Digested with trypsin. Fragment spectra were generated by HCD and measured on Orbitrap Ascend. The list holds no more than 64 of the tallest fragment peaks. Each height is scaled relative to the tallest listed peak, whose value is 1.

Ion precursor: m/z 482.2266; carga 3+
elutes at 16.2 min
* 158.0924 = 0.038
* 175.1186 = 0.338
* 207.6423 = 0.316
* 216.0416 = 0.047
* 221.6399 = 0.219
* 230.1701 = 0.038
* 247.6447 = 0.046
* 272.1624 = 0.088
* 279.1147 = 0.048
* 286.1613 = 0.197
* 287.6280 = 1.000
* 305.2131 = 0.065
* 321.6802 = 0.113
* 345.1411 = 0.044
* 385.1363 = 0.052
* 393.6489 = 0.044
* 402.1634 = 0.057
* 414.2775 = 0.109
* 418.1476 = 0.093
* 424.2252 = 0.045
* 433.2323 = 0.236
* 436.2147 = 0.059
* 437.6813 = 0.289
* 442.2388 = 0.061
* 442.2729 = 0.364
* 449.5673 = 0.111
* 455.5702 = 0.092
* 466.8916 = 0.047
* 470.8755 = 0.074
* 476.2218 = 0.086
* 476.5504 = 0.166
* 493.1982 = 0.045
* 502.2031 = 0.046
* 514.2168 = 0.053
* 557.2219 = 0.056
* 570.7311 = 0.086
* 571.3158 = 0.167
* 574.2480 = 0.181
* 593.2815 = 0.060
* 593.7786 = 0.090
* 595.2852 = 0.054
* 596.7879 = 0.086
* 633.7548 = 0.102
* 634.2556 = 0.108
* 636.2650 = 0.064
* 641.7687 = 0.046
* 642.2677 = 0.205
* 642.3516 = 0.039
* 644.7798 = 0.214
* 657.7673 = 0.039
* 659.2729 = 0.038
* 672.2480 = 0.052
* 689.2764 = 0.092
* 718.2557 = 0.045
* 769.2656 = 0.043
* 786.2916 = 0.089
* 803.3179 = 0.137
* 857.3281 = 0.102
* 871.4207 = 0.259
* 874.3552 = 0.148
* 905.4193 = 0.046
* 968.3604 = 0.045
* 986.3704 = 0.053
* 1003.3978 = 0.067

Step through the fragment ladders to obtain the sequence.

Precursor at m/z 482.2266 and 3+, hence neutral mass 1443.658 Da.

y ions: C-terminus first, starting mass water plus a proton (19.018):
y1 175.1186: +156.1008 = R
y(n) 574.2480: +399.1294 = a stretch that the mass alone does not identify
y(n) 689.2764: +115.0284 = D
y(n) 803.3179: +114.0415 = N
y(n) 874.3552: +71.0373 = A
y(n) 1003.3978: +129.0426 = E
What remains between the final y ion and the whole peptide (MH+)? 441.27 = H with the terminal +304.21

The b ions, taken from the N-terminus, build up from a proton (1.007):
b1 442.2729: +441.2656 = H with the terminal +304.21
b2 571.3158: +129.0429 = E
b3 642.3516: +71.0358 = A
b5 871.4207: +229.0691 = a gap that may be D + N (this step gives no order)
(MH+ - H2O) less the final b ion: 555.23 = a stretch that the mass alone does not identify

The steps fix (+304.21)-HEAND[gap 399.1294]R, where a mass stands for residues that they leave open.

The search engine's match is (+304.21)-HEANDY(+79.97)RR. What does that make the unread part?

Y(+79.97)R weighs 399.131, for the gap of 399.1294.
Whole peptide: calculated 1443.658 Da, measured 1443.658.

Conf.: very high, 99%
Peak labels:
158.0924: y1-NH3
175.1186: y1
216.0416: immonium Y(ph)
221.6399: b1^2+
279.1147: y3-NH3^2+
286.1613: b2^2+
287.6280: y3^2+
305.2131: intact tag
321.6802: b3^2+
345.1411: y4^2+
393.6489: y5-NH3^2+
402.1634: y5^2+
414.2775: a1
436.2147: b5^2+
437.6813: y6^2+
442.2729: b1
449.5673: precursor-H3PO4^3+
476.2218: precursor-H2O^3+
476.5504: precursor-NH3^3+
493.1982: y7-H2O^2+
502.2031: y7^2+
557.2219: y3-NH3
571.3158: b2
574.2480: y3
642.3516: b3
672.2480: y4-NH3
689.2764: y4
786.2916: y5-NH3
803.3179: y5
857.3281: y6-NH3
871.4207: b5
874.3552: y6
986.3704: y7-NH3
1003.3978: y7